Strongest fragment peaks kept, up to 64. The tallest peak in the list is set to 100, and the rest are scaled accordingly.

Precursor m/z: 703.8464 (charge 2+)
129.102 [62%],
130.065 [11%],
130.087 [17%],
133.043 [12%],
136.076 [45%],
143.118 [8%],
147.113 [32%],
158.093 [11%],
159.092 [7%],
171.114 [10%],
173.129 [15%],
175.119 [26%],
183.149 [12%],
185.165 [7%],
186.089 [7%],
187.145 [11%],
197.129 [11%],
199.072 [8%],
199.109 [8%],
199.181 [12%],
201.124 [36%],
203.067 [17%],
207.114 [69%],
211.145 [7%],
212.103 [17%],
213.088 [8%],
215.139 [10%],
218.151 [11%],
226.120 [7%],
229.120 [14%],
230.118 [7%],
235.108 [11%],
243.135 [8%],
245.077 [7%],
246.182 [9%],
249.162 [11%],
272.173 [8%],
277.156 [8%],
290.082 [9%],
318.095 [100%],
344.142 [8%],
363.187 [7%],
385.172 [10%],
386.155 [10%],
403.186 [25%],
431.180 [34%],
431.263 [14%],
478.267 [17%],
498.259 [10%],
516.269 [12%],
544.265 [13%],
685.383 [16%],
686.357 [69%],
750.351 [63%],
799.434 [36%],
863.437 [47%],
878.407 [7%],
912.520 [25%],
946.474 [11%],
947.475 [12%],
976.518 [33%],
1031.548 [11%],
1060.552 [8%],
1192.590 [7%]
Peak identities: 129.10 = y1-H2O, 130.09 = y1-NH3, 147.11 = y1, 203.07 = b2, 246.18 = y2, 318.10 = b3, 403.19 = a4, 431.18 = b4, 431.26 = y4, 516.27 = a5, 544.27 = b5, 750.35 = y7, 799.43 = y8-CH4SO, 863.44 = y8, 912.52 = y9-CH4SO, 976.52 = y9
Proposed peptide: SDN(+0.98)ILLGM(+15.99)DGQVK [99%]
PTMs: deamidation on N3 and oxidation on M8
Calculated monoisotopic mass: 1405.6759 Da
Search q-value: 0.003

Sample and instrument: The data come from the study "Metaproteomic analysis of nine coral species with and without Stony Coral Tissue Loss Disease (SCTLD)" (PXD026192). Recorded for this sample: organism: Pseudodiploria clivosa; material: coral nubbin (tissue with skeleton). Proteolysis: trypsin. Measured on Orbitrap Fusion Lumos.